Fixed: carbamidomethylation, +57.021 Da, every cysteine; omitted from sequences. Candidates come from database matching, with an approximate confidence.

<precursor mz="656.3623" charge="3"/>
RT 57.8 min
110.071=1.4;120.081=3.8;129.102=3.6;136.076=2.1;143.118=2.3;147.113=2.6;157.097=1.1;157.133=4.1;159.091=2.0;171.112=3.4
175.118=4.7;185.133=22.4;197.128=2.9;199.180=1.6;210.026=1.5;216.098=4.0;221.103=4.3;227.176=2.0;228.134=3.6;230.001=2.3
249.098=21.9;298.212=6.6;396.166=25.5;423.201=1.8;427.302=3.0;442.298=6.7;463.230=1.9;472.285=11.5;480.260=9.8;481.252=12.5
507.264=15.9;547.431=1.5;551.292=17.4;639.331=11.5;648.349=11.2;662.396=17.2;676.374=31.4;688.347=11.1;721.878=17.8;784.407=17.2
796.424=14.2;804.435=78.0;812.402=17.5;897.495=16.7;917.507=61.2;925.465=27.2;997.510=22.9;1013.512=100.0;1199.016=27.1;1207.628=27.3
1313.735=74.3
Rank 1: ALLVQLTNTPDLHAYAAR, 90%
PTMs: none | Calculated monoisotopic mass: 1966.0636 Da | Mass error: +0.7 ppm | From protein: AP-1 complex subunit gamma (CHLRE_16g676650v5, A0A2K3CVC5) | Protein's organism: Chlamydomonas reinhardtii | Observed mass: 1966.065 Da
Labelled peaks: 1013.51 [y9], 721.88 [y13++], 551.29 [y5], 784.41 [y7-NH3], 507.26 [y9++], 688.35 [y6], 480.26 [y4], 298.21 [b3], 175.12 [y1], 157.13 [a2], 136.08 [Imm-Y], 463.23 [y4-NH3], 110.07 [Imm-H]

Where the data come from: Sampled organism(s): Chlamydomonas reinhardtii. Recorded for this sample: material: cells, membrane-enriched pellet; treatment: UV-B; time: 16 h; medium: High Salt Medium. The proteins underwent trypsin digestion. The instrument in this experiment was Q Exactive HF.